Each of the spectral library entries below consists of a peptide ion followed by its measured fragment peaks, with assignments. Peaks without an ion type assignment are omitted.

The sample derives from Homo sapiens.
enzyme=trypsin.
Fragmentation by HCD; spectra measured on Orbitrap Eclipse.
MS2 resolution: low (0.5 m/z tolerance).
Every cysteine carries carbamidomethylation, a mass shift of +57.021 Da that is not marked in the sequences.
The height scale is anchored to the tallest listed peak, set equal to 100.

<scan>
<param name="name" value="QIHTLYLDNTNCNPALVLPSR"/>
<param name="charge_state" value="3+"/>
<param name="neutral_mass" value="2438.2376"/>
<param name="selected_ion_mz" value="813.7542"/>
<mz_array>136.13 359.20 463.20 472.28 480.22 571.31 648.44 728.31 755.38 756.33 852.51 853.52 869.38 966.61 1126.46 1240.48</mz_array>
<intensity_array>11 17 13 30 20 24 17 26 15 34 100 29 23 11 12 10</intensity_array>
<annotation>"imm. Y" "y3+" "b4-NH3+" "y4+" "b4+" "y5+" "b11-H2O++" "y13++ or b12-H2O++" "y7+" "b6+" "y8+" "y8+ 13C" "b7+ or b15-H2O++" "y9+" "y10+" "y11+"</annotation>
</scan>
Conf.: very high, 99%